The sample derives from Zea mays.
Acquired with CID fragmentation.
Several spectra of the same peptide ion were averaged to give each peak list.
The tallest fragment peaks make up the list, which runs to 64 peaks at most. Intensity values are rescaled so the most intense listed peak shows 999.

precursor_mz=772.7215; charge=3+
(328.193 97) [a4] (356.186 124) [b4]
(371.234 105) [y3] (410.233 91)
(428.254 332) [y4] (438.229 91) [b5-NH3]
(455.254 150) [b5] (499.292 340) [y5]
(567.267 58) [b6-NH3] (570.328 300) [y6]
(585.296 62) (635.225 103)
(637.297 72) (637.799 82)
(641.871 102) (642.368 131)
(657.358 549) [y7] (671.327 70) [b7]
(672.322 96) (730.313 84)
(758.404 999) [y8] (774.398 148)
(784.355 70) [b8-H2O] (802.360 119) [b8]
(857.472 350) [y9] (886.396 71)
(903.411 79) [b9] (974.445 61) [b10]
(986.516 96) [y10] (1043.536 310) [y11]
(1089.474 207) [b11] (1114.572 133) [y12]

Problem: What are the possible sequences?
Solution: AGNLVESMTADLAGEVTSAAGPVR - 99%